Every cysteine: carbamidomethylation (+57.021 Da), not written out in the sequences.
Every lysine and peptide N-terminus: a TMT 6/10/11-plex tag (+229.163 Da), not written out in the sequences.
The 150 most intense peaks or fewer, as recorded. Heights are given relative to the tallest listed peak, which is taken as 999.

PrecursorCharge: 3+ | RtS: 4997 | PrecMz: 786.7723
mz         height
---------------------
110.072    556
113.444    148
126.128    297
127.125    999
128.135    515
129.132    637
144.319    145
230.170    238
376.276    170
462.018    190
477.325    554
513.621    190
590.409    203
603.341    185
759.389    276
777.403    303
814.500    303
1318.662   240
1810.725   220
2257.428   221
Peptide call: EMLSSLQNADIISHLTK
Confidence: 90%
PTMs: only the fixed ones
Calculated mass: 2357.3030 Da
Precursor error: -3.4 ppm
Bonds covered: 7 of 16
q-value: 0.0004
Protein: Cohesin subunit SA-3 isoform X1 (stag3, A0AC58H952)
Neutral mass: 2357.295 Da
Peak identities:
ion	m/z
Imm-H	110.072
reporter ion	126.128
reporter ion	127.125
reporter ion	128.135
reporter ion	129.132
whole tag	230.170
y1	376.276
y2	477.325
y3	590.409
b3	603.341
b5-H2O	759.389
b5	777.403
y5	814.500
b10	1318.662

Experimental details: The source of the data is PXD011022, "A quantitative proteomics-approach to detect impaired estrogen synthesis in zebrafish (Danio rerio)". The sample originates from Danio rerio. Sample conditions: material: testis; time: 21 days exposure. Digestion of the proteins employed trypsin. For these measurements the instrument was Q Exactive.